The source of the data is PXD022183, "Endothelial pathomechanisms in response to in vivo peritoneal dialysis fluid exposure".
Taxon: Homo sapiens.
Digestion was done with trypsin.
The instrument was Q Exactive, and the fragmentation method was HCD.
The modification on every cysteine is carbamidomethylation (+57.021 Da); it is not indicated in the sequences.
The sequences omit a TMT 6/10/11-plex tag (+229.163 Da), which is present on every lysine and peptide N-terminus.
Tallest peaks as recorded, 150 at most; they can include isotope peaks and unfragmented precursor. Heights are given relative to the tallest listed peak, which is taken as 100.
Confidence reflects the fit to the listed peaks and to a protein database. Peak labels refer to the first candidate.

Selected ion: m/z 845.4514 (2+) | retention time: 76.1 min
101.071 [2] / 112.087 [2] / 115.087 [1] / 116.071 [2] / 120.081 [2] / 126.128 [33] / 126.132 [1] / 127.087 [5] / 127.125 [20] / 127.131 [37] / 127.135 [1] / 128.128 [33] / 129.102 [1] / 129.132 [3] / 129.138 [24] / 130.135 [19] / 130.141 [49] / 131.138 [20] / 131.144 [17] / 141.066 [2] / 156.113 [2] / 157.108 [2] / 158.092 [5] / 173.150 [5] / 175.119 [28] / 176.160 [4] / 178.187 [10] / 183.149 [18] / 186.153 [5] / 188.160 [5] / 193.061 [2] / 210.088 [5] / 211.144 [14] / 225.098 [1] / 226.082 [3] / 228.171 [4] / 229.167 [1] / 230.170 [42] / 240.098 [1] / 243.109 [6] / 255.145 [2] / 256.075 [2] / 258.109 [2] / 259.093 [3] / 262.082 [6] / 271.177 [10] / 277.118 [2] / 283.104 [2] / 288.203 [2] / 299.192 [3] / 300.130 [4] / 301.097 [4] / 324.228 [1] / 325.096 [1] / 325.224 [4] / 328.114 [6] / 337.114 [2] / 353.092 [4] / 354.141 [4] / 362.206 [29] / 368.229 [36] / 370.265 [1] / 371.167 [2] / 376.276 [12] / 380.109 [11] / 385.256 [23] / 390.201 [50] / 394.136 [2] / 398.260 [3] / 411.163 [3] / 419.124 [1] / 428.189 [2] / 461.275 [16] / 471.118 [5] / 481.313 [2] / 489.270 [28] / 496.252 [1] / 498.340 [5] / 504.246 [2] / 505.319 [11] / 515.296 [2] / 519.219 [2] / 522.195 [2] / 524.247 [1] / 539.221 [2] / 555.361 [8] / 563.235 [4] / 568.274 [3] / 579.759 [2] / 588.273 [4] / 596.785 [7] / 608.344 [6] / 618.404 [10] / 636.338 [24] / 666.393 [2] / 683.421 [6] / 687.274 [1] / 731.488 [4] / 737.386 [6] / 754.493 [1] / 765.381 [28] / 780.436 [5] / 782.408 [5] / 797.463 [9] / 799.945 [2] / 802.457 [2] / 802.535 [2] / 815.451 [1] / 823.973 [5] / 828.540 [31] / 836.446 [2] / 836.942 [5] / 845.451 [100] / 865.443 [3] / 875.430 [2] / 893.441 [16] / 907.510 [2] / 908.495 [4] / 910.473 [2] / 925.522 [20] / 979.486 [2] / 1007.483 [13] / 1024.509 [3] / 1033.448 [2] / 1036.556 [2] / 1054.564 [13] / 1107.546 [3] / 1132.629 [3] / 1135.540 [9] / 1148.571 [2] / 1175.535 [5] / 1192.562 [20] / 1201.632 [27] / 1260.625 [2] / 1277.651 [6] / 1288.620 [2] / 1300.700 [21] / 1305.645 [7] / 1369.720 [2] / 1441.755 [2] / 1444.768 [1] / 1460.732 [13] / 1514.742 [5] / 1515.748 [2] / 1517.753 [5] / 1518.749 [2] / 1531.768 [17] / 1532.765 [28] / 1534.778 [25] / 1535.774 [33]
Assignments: 175.119 [y1], 288.203 [y2], 385.256 [y3], 498.340 [y4], 555.361 [y5], 683.421 [y6], 797.463 [y7], 925.522 [y8], 1054.564 [y9], 1201.632 [y10], 1300.700 [y11], 390.201 [b1], 489.270 [b2], 636.338 [b3], 765.381 [b4], 893.441 [b5], 1007.483 [b6], 1135.540 [b7], 1192.562 [b8], 1305.645 [b9], 157.108 [y1-H2O], 158.092 [y1-NH3], 271.177 [y2-NH3], 368.229 [y3-NH3], 481.313 [y4-NH3], 666.393 [y6-NH3], 780.436 [y7-NH3], 908.495 [y8-NH3], 1036.556 [y9-H2O], 875.430 [b5-H2O], 1175.535 [b8-NH3], 1288.620 [b9-NH3], 362.206 [a1], 461.275 [a2], 608.344 [a3], 737.386 [a4], 865.443 [a5], 979.486 [a6], 1107.546 [a7], 1277.651 [a9], 836.446 [p-H2O++], 836.942 [p-NH3++], 845.451 [p++], 183.149 [int. LP-CO], 211.144 [int. LP], 240.098 [int. EQ-H2O], 243.109 [int. QN], 258.109 [int. EQ], 277.118 [int. FE], 300.130 [int. NQG], 324.228 [int. LPL], 371.167 [int. QNQ], 428.189 [int. QNQG], 504.246 [int. VFEQ], 519.219 [int. FEQN], 101.071 [immonium Q], 112.087 [immonium R-NH3], 120.081 [immonium F], 230.170 [whole tag], 126.128 [tag reporter], 126.132 [tag reporter], 127.125 [tag reporter], 127.131 [tag reporter], 127.135 [tag reporter], 128.128 [tag reporter], 129.132 [tag reporter], 129.138 [tag reporter], 130.135 [tag reporter], 130.141 [tag reporter], 131.138 [tag reporter], 131.144 [tag reporter]
Sequence: CVFEQNQGLPLR
Posterior probability: 99%
Elemental formula: C71[13C]4H121N20[15N]O21S | Calculated monoisotopic mass: 1688.8871 Da | Cleavages seen: 11 of 11 | Species: Homo sapiens | Observed mass: 1688.888 Da | Order taken from the database: none